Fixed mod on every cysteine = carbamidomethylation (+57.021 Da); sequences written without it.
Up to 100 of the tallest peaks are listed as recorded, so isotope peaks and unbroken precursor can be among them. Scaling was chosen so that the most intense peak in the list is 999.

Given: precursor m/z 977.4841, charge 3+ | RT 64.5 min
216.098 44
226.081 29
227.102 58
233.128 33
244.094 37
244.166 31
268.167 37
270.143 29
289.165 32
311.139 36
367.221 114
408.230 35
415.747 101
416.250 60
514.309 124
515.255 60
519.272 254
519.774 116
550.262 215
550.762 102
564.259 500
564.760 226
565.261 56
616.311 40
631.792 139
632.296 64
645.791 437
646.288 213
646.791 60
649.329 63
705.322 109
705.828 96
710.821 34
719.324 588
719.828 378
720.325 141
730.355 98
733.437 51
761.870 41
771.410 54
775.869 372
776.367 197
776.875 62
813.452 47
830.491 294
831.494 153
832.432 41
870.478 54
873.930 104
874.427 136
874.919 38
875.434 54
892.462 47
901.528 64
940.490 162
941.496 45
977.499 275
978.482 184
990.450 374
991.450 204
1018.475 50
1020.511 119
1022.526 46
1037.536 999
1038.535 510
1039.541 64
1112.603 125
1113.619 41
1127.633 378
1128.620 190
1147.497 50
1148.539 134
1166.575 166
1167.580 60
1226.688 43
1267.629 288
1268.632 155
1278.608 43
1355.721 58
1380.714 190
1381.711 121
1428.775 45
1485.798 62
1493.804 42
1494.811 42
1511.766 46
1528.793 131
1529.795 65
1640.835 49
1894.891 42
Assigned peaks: 289.165 [y2], 515.255 [y4], 616.311 [y5], 730.355 [y6], 940.490 [y8], 1037.536 [y9], 519.272 [y9++], 1166.575 [y10], 1267.629 [y11], 1380.714 [y12], 1493.804 [y13], 1640.835 [y14], 649.329 [b5], 990.450 [b8], 564.259 [b9++], 645.791 [b10++], 719.324 [b11++], 775.869 [b12++], 1020.511 [y9-NH3], 710.821 [b11-NH3++], 873.930 [b14-H2O++], 874.427 [b14-NH3++], 216.098 [int(NT)], 226.081 [int(EN-H2O)], 227.102 [int(EP)], 244.094 [int(EN)], 311.139 [int(YF)], 519.774 [y9++ isotope], 564.760 [b9++ isotope], 565.261 [b9++ 2nd isotope], 646.288 [b10++ isotope], 646.791 [b10++ 2nd isotope], 719.828 [b11++ isotope], 720.325 [b11++ 2nd isotope], 776.367 [b12++ isotope], 776.875 [b12++ 2nd isotope], 941.496 [y8 isotope], 991.450 [b8 isotope], 1038.535 [y9 isotope], 1039.541 [y9 2nd isotope], 1167.580 [y10 isotope], 1268.632 [y11 isotope], 1381.711 [y12 isotope], 1494.811 [y13 isotope]
What it could be:
#1 YLRSEPEDHYFLLTEPPLNTPENR | 99%
Modified residues: none | Molecular formula: C132H196N34O42 | Calculated mass: 2929.4246 Da | Matched intensity: 65% | Source protein: Actin-related protein 3 (DPMN_061012, A0A9D4C722) | Residues: 100-123 | Organism: Dreissena polymorpha

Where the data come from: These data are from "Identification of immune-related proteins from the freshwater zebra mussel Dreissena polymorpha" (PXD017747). The sample comes from Dreissena polymorpha. The enzyme used for digestion was trypsin. The peptides were measured on Q Exactive HF.